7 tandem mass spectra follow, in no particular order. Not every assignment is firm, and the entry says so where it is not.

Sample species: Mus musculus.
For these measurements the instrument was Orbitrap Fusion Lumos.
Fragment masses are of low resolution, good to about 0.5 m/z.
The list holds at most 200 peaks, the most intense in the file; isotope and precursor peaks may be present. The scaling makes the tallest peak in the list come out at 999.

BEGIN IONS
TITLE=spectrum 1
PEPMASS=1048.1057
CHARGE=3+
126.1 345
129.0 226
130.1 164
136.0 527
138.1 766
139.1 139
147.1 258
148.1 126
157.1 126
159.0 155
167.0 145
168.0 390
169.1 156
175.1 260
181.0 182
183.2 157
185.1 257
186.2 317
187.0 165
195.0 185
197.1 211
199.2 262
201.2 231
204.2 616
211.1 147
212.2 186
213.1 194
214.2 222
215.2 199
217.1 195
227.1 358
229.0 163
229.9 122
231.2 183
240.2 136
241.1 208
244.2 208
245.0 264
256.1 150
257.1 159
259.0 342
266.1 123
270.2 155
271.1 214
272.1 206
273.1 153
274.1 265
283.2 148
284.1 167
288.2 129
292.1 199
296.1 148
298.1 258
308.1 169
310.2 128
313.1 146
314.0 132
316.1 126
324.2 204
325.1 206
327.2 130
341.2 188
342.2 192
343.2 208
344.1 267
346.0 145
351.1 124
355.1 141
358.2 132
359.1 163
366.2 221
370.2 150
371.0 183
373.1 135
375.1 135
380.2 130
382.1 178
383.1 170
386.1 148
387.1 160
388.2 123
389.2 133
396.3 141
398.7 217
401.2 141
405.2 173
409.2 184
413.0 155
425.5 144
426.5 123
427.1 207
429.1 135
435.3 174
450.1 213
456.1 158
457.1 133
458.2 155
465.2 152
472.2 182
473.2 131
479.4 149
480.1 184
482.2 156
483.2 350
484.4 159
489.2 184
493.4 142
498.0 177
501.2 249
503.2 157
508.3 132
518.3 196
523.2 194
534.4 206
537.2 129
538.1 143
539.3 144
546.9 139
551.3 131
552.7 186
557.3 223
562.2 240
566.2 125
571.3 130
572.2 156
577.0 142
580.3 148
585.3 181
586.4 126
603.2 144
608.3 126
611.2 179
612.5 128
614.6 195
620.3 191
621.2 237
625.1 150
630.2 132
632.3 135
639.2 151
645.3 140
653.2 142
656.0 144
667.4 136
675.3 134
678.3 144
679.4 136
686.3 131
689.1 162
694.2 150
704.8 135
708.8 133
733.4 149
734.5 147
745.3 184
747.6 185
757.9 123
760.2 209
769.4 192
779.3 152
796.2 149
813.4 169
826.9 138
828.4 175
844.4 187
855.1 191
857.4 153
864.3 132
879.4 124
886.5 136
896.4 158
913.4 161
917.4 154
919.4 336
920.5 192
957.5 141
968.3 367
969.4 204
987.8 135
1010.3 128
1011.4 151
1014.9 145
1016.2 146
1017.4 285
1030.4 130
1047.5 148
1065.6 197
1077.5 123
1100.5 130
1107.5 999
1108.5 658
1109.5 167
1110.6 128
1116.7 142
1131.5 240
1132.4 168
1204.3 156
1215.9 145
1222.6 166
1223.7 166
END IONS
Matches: none found

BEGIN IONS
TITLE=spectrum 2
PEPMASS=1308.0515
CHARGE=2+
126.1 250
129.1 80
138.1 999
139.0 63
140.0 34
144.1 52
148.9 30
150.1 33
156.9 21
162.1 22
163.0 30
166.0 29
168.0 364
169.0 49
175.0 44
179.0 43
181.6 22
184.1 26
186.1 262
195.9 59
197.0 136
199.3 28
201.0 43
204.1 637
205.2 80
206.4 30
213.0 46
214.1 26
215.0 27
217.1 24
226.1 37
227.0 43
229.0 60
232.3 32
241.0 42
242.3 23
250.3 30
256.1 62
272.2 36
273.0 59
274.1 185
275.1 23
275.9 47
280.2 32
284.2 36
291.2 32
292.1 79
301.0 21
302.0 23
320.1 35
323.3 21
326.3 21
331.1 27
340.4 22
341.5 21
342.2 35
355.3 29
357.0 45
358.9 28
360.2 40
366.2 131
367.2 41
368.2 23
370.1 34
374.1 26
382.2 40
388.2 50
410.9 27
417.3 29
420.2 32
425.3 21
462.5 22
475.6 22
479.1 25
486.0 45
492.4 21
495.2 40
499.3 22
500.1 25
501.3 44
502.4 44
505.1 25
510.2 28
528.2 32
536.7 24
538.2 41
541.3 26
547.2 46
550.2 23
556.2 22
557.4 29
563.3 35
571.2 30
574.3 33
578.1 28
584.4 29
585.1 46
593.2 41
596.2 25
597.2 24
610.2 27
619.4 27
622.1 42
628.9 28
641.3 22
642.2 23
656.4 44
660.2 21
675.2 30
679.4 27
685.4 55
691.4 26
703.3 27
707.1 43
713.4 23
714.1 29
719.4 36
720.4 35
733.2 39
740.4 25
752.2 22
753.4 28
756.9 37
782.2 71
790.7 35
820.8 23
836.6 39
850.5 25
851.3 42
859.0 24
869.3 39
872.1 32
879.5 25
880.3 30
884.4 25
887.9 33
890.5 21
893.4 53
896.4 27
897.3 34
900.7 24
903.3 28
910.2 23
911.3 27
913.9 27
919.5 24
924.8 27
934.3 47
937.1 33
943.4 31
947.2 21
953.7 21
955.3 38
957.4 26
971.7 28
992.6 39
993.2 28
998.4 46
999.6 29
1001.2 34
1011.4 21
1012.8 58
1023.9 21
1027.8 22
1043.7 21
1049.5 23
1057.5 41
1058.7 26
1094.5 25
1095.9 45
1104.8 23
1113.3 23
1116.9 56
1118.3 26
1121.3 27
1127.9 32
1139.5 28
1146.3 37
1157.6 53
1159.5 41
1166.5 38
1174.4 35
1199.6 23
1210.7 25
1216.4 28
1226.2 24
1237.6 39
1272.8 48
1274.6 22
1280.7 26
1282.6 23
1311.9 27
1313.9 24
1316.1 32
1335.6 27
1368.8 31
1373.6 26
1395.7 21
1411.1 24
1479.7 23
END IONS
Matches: no confident match

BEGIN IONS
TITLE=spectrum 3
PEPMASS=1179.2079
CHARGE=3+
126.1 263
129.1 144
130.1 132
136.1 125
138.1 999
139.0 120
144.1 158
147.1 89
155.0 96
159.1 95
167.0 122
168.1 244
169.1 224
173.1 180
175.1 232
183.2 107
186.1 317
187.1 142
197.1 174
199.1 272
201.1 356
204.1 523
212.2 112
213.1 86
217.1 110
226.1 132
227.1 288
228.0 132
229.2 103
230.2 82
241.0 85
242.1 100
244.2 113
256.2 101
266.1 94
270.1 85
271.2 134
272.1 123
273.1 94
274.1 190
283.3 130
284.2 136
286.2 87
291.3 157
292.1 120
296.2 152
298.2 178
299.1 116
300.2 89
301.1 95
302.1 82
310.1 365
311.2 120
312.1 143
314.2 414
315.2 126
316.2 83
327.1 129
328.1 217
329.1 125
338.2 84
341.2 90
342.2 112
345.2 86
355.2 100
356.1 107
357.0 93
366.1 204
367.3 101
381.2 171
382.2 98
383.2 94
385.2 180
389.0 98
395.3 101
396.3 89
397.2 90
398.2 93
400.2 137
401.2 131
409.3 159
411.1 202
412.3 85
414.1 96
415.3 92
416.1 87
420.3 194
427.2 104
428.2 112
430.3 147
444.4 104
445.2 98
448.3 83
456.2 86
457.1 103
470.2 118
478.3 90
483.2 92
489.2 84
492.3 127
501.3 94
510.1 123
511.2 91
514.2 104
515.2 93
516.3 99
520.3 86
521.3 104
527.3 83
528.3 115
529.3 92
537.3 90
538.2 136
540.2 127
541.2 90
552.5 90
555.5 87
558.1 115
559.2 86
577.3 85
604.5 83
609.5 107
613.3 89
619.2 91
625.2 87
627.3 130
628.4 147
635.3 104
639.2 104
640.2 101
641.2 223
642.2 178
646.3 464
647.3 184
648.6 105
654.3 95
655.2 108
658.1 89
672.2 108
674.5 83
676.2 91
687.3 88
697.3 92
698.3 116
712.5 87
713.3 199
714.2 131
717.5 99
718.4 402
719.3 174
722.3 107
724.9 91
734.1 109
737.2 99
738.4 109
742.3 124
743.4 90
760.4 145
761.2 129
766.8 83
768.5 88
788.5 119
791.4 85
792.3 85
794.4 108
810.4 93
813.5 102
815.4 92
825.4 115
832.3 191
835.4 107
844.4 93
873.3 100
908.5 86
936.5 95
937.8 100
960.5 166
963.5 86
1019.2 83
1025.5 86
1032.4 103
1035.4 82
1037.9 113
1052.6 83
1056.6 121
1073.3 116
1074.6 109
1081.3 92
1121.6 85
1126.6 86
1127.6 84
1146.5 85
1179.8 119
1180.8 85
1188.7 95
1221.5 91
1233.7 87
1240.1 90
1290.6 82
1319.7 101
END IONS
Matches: no reliable match

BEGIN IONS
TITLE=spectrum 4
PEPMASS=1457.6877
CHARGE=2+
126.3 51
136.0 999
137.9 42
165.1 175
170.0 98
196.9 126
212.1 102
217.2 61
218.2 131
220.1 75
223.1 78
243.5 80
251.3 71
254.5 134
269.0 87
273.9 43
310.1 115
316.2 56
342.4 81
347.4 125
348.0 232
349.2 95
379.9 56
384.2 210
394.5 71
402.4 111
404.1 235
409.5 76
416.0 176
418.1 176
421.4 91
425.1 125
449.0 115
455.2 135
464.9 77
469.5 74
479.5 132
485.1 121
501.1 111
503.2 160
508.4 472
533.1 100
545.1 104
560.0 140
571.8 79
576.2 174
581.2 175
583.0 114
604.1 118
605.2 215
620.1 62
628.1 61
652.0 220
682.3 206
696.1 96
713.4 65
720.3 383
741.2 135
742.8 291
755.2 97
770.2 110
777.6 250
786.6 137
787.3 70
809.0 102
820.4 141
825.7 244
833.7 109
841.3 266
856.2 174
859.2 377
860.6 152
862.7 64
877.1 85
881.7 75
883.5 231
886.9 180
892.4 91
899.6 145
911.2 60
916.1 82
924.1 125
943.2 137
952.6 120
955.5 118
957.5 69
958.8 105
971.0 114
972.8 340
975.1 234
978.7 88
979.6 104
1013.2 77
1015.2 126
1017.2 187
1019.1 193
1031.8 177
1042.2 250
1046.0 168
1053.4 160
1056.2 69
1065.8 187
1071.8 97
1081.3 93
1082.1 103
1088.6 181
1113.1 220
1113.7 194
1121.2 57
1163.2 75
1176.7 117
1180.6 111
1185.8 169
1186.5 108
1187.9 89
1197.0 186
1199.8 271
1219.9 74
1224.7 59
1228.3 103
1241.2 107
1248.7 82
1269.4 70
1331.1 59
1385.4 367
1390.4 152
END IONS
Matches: unassigned

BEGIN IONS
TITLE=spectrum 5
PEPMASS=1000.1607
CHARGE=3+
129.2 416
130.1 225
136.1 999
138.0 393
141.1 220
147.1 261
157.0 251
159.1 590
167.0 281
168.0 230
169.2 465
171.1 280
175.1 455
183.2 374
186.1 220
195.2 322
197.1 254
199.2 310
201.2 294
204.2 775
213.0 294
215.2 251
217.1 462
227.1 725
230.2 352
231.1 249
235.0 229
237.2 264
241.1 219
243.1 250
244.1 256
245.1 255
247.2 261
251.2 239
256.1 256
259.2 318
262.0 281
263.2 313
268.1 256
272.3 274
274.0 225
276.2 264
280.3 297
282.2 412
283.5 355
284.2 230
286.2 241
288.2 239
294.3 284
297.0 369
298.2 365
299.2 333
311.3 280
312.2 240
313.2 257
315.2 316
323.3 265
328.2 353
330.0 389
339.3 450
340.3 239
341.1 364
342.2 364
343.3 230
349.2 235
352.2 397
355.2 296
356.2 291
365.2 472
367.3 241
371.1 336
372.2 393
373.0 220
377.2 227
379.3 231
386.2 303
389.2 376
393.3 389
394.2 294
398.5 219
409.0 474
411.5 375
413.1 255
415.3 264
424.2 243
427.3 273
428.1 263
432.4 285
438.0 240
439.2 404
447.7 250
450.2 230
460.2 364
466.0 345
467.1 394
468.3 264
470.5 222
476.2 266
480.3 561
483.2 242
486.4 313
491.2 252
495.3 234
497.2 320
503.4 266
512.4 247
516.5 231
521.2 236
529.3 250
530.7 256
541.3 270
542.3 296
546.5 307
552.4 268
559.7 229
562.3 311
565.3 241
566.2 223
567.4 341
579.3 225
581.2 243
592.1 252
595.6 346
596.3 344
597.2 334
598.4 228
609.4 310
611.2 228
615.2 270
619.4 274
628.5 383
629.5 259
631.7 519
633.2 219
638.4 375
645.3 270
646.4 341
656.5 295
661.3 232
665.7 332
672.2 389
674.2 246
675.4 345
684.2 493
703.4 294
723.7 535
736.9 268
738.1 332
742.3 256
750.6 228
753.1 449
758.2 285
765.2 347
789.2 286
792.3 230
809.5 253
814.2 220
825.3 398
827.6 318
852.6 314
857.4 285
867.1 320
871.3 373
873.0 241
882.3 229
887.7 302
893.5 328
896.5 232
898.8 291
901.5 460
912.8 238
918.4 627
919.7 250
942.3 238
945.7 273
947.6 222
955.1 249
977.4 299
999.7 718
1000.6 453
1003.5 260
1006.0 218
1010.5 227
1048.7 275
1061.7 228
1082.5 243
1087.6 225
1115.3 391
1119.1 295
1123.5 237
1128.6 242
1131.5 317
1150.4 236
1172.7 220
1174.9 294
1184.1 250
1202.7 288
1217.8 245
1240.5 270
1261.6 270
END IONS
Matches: unassigned

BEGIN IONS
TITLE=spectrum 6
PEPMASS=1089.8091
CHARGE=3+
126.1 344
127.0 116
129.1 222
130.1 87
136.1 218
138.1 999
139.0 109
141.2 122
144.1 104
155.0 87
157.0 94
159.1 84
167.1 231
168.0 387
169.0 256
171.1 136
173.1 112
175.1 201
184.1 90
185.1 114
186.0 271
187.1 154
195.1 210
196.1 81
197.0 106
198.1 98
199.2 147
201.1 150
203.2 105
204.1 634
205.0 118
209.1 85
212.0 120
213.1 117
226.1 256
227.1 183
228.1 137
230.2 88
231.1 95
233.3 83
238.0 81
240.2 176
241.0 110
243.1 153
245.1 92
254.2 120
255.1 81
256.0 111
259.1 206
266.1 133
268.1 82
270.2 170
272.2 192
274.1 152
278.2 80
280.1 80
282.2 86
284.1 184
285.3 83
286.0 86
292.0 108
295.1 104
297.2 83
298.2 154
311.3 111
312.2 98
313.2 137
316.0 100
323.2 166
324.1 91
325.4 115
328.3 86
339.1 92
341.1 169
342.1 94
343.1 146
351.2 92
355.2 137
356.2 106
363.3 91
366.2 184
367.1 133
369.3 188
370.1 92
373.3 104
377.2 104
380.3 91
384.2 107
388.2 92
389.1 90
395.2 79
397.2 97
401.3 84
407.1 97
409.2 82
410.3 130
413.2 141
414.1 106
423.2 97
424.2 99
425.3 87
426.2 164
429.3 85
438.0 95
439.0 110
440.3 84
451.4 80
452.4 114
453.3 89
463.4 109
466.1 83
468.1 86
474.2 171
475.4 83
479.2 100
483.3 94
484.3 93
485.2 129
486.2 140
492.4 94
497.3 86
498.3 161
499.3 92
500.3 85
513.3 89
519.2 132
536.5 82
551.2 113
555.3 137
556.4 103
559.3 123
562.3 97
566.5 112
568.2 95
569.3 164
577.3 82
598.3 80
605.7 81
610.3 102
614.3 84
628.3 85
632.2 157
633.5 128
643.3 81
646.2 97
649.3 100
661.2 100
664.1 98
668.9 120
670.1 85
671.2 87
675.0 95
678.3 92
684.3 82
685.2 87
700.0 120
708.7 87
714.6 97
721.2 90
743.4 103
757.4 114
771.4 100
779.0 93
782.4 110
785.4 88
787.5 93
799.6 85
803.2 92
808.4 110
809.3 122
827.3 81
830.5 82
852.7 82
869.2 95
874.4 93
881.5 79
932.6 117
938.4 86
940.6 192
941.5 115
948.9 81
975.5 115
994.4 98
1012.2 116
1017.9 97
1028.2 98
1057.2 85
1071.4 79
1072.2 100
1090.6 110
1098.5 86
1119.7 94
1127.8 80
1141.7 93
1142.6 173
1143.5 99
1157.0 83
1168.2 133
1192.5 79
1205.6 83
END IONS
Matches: unknown

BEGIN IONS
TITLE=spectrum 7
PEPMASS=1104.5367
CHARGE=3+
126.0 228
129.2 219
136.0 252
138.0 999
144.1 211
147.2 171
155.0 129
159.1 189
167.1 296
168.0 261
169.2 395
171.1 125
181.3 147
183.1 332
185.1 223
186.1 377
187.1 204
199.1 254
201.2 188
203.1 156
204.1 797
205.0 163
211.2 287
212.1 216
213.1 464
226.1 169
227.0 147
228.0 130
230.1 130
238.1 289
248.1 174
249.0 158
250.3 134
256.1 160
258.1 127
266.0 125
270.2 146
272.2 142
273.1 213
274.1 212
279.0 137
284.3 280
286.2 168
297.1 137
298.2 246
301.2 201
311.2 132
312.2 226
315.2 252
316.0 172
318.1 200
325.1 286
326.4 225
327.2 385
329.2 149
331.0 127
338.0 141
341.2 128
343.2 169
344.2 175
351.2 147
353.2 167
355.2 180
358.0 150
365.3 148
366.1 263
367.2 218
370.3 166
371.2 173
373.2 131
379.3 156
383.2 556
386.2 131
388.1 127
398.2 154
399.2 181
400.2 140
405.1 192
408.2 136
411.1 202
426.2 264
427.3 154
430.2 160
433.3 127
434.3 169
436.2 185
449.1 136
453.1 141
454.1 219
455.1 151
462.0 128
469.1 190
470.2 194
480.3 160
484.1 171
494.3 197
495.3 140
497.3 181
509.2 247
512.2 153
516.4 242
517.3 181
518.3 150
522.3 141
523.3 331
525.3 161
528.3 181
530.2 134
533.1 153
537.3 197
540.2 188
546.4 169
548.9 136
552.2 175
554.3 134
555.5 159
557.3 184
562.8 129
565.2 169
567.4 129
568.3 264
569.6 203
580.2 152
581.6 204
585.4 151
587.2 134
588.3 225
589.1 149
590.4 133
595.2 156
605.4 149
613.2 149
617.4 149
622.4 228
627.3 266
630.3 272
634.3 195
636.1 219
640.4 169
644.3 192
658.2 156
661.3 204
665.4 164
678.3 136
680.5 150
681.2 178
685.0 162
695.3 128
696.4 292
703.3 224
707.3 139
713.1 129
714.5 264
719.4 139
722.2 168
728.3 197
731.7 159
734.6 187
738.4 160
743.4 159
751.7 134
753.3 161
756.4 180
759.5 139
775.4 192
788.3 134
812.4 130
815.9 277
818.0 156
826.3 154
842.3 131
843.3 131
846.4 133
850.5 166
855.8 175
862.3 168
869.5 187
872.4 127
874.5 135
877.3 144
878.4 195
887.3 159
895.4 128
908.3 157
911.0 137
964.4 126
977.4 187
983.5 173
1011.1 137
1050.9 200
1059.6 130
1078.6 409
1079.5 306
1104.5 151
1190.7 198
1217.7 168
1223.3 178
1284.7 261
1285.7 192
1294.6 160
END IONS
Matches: no peptide assigned